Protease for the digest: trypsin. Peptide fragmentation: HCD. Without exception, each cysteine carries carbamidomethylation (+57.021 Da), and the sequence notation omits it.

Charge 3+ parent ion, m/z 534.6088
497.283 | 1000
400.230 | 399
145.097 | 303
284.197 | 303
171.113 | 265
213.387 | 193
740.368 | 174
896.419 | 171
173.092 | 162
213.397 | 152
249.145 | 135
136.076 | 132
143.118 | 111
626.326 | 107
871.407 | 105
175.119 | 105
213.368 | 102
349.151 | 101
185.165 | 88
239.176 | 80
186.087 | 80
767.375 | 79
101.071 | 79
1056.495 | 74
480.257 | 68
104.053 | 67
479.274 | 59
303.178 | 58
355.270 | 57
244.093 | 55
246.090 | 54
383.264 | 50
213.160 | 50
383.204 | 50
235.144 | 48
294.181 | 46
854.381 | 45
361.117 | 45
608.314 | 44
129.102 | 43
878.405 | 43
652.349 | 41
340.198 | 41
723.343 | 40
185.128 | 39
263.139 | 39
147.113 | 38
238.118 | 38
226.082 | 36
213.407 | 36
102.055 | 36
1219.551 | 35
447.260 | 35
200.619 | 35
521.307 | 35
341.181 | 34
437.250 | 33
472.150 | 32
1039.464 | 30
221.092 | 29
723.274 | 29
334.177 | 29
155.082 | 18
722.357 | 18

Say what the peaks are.
175.119 (y1 +R) | 303.178 (y3 +GA) | 400.230 (y4 +P) | 200.619 (y4^2) | 497.283 (y5 +P) | 249.145 (y5^2) | 626.326 (y6 +E) | 740.368 (y7 +N) | 871.407 (y8 +M) | 1056.495 (y10 +GQ) | 1219.551 (y11 +Y) | 171.113 (b2 +VA) | 284.197 (b3 +L) | 383.264 (b4 +V) | 383.204 (y4-NH3) | 480.257 (y5-NH3) | 608.314 (y6-H2O) | 722.357 (y7-H2O) | 723.343 (y7-NH3) | 854.381 (y8-NH3) | 1039.464 (y10-NH3) | 143.118 (a2) | 355.270 (a4) | 155.082 (PG internal) | 185.128 (AL internal) | 185.165 (LV-CO internal) | 186.087 (GQ internal) | 213.160 (LV internal) | 221.092 (YG internal) | 226.082 (NE-H2O internal) | 235.144 (VY-CO internal) | 244.093 (NE internal) | 246.090 (MN internal) | 263.139 (VY internal) | 349.151 (YGQ internal) | 447.260 (ALVY internal) | 101.071 (Imm-Q) | 102.055 (Imm-E) | 104.053 (Imm-M) | 136.076 (Imm-Y)

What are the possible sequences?
VALVYGQMNEPPGAR
Confidence: confident, 99%
Not ruled out: nothing close

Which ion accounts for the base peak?
The peak at m/z 497.283 belongs to y5, i.e. the last 5 residues (PPGAR), charge 1+.

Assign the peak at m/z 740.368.
That's y7 at m/z 740.368, in other words the last 7 residues (NEPPGAR), charge 1+.